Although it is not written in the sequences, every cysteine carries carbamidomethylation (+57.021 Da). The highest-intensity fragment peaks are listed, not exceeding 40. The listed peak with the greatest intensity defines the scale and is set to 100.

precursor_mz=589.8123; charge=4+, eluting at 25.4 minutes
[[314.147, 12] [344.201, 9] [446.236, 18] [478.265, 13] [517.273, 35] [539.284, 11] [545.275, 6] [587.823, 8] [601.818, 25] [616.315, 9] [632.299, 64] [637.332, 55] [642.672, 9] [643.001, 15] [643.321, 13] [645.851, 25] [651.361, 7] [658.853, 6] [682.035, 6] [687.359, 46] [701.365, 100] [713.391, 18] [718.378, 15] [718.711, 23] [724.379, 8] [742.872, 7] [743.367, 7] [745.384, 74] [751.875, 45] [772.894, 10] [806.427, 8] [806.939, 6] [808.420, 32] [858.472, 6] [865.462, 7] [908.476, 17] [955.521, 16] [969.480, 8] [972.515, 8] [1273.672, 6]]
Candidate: GLATAVSHHGTGLAQPLLDAAEAR (highly likely)
PTMs: none; Calculated monoisotopic mass: 2355.2295 Da; Source protein: Acetyltransferase, GNAT family (MXAN_0112, Q1DG28); Protein positions: 99-122
Fragment annotation: 446.236 (y4), 517.273 (y5), 632.299 (y6), 745.384 (y7), 858.472 (y8), 955.521 (y9), 478.265 (y9++), 713.391 (y14++), 545.275 (b12++), 601.818 (b13++), 1273.672 (b14), 637.332 (b14++), 701.365 (b15++), 806.427 (b17++)

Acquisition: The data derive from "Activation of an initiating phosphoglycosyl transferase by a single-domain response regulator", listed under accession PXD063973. The sample was prepared from Myxococcus xanthus DK 1622. Sample details: strain: DK1622 background; material: cells. The protease used was trypsin. Peptides were fragmented with HCD and the spectra were recorded on Orbitrap Exploris 480.